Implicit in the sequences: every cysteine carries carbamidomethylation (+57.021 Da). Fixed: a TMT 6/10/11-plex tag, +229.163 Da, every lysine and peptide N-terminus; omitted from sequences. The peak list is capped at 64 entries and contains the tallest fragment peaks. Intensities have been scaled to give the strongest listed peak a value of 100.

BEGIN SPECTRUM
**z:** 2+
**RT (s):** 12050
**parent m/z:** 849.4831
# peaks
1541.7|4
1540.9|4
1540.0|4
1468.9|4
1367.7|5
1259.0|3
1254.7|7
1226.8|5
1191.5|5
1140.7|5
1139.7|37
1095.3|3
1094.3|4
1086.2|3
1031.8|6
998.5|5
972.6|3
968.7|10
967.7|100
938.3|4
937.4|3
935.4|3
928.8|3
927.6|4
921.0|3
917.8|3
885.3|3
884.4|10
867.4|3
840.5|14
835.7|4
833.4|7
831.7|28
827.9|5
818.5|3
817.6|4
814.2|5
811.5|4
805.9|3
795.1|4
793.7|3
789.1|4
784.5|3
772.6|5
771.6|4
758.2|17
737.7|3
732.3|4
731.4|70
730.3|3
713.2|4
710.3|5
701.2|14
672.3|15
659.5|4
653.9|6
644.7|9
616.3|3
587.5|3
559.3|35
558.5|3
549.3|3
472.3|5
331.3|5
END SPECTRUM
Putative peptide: TLDGDPVAVEALLR
Posterior probability: 99%
Modifications: only the fixed ones | Monoisotopic mass: 1696.9562 Da | Precursor mass error: -2.7 ppm | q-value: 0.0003 | Observed mass: 1696.952 Da
Ion assignments:
- 472.3: y4
- 771.6: y7
- 967.7: y9
- 1139.7: y11
- 1254.7: y12
- 1367.7: y13
- 331.3: b1
- 559.3: b3
- 616.3: b4
- 731.4: b5
- 927.6: b7
- 998.5: b8
- 1226.8: b10
- 840.5: p-H2O(2+)
- 732.3: b5 iso1
- 928.8: b7 iso1
- 968.7: y9 iso1
- 1140.7: y11 iso1

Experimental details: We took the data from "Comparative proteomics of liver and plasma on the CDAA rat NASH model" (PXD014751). Taxonomy: Rattus norvegicus. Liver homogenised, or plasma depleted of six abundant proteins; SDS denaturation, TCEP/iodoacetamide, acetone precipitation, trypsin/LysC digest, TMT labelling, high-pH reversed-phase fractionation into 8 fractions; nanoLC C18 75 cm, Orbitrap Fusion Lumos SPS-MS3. The peptides result from digestion with trypsin. Acquisition: CID on Orbitrap Fusion Lumos. Fragment tolerance: 0.5 m/z.